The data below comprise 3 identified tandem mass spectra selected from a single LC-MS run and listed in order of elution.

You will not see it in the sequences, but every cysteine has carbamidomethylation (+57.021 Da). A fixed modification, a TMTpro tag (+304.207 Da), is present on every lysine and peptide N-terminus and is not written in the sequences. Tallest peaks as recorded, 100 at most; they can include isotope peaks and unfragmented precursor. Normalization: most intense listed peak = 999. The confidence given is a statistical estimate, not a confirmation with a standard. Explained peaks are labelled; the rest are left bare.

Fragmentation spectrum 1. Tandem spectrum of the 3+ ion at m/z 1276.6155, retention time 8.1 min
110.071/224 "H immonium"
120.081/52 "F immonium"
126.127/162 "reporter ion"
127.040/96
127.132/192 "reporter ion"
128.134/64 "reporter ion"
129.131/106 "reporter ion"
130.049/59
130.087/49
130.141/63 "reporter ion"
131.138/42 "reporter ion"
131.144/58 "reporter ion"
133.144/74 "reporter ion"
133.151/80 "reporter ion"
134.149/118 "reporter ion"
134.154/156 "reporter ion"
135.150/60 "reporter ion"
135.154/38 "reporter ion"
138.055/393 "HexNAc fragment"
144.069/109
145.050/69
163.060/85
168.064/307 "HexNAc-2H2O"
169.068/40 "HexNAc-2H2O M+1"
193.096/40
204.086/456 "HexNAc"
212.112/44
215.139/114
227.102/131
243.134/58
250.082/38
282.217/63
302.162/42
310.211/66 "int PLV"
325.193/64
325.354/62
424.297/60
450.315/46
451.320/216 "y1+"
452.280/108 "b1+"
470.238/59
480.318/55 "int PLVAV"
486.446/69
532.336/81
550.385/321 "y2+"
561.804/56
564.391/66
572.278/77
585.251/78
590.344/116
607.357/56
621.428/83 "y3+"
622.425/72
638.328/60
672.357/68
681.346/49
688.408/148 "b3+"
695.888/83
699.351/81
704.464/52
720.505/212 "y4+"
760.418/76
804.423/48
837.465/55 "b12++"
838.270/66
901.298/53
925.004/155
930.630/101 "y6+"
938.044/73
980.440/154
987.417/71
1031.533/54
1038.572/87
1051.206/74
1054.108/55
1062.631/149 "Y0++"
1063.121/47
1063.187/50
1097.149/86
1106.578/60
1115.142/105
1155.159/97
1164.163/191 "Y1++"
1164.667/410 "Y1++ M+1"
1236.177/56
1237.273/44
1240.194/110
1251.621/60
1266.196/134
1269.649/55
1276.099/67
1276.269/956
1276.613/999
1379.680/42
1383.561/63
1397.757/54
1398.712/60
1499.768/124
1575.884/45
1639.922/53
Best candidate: FHVN[Glycan:HexNAc2Hex8]YTQPLVAVK isolated at M+1
Certainty: 0.90
Alternative assignments: -
Elemental formula: C152[13C]14H266N22[15N]4O74
Intensity explained: 42%

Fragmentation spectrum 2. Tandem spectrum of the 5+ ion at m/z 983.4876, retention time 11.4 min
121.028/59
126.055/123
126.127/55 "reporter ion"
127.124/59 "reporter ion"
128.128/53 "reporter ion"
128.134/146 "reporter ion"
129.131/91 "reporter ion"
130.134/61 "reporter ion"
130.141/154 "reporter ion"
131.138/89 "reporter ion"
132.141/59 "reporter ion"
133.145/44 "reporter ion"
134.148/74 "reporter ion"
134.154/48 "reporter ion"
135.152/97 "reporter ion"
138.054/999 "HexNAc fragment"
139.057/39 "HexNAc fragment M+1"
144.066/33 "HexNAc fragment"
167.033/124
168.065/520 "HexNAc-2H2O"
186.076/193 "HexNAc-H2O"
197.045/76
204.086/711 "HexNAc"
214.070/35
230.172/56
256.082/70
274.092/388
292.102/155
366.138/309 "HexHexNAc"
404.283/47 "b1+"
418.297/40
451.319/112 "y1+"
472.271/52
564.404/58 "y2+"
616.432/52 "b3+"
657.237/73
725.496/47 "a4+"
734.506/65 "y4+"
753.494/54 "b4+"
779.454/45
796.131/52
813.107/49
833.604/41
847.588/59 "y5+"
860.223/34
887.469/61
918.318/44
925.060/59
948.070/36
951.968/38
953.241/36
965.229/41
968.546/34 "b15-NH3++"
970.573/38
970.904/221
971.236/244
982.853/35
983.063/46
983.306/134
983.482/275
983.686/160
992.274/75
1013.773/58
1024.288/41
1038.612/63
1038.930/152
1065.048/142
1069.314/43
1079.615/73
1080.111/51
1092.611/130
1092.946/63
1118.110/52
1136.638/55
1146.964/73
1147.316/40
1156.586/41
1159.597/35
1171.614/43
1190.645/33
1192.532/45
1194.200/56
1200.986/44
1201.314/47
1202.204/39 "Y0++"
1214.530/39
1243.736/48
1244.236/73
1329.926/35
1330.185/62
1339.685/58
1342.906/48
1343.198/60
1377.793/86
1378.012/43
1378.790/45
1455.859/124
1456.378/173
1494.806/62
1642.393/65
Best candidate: VVLHPNYSQVDIGLIK, glycosylated (about 2508 Da of glycan, composition uncertain), taking the precursor as the M+2 isotope peak
Certainty: 0.90
Alternative assignments: -

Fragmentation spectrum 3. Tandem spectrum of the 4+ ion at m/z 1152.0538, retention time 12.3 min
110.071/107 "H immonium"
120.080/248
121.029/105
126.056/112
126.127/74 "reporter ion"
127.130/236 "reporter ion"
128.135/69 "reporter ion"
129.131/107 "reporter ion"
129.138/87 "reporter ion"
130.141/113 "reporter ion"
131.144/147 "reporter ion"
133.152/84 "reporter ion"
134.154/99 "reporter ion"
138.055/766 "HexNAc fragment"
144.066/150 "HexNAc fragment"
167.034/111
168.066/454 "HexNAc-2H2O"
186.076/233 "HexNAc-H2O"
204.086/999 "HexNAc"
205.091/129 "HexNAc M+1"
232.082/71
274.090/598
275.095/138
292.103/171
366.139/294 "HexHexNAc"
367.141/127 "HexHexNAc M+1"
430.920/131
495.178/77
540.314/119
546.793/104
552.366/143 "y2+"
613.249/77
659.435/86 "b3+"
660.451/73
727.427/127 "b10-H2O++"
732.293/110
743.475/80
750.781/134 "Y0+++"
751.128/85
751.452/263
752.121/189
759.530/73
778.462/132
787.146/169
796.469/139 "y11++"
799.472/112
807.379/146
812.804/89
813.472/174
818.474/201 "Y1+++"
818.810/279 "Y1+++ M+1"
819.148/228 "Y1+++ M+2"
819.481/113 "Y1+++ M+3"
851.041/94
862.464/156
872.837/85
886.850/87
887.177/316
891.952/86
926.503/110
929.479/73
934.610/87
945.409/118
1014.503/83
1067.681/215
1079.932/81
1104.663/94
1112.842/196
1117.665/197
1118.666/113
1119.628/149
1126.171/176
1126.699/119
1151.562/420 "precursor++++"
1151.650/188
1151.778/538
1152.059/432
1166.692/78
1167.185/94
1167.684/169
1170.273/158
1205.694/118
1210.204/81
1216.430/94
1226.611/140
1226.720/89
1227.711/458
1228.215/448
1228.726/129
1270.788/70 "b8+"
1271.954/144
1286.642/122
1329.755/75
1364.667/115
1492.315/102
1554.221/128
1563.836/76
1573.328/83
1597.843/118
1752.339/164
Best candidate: LLQVVYLHSNNITK plus an N-glycan near 2353 Da; its composition is open, taking the precursor as the M+2 isotope peak
Certainty: 0.90
Alternative assignments: -

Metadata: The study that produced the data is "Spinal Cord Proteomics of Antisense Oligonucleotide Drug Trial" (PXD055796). Species sampled: Homo sapiens. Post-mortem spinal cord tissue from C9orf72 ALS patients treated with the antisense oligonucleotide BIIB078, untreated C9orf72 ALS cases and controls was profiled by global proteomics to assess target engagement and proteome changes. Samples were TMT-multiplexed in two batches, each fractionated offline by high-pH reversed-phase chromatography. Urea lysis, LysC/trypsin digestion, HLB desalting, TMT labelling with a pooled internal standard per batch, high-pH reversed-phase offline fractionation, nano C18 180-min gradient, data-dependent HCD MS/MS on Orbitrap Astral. Sample details: run type: fraction series; material: spinal cord tissue; extract: high-pH reversed-phase peptide fraction; fraction: 23. The digest was prepared with trypsin. Acquired on Orbitrap Astral with HCD.